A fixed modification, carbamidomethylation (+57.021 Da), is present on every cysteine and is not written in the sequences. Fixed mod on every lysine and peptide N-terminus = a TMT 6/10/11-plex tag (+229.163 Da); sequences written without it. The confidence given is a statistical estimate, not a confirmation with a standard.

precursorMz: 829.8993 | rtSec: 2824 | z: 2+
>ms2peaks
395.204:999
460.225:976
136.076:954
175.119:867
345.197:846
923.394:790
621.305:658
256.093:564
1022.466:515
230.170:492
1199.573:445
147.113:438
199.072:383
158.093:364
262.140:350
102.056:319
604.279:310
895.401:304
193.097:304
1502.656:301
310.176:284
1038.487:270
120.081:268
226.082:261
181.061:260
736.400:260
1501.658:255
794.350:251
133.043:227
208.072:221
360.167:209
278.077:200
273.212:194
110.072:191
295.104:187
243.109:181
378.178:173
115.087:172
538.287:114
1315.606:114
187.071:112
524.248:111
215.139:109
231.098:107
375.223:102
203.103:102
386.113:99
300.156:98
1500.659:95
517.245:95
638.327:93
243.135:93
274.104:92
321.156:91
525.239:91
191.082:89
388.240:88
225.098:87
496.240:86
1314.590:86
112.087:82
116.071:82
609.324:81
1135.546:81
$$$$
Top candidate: DDGSW[+3.9949]EVIEGYR
Reliability: good, 90%
Modifications: oxidation to kynurenine on W5; Molecular formula: C69[13C]4H108N17[15N]O26; Precursor mass error: +3.2 ppm; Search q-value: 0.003; Source protein: Glutamate dehydrogenase 1, mitochondrial (Glud1, P26443); Residues: 125-136; Protein's organism: Mus musculus; Measured neutral mass: 1657.784 Da
Fragment annotation:
102.056 E immonium
112.087 R-17 immonium
136.076 Y immonium
158.093 y1-17
175.119 y1
187.071 internal EG
215.139 internal IE-28
230.170 tag ion
243.135 internal IE
300.156 internal IEG
321.156 y2-17
345.197 b1
378.178 y3-17
395.204 y3
460.225 b2
517.245 b3
524.248 y4
604.279 b4
736.400 y6
794.350 b5
895.401 a6
923.394 b6
1022.466 b7
1038.487 y8-17
1135.546 b8
1199.573 y10
1314.590 y11

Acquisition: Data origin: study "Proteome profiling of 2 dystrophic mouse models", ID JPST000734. Species sampled: Mus musculus. The proteins underwent trypsin digestion. The peptide ions were fragmented by HCD; the mass spectrometer was Q Exactive.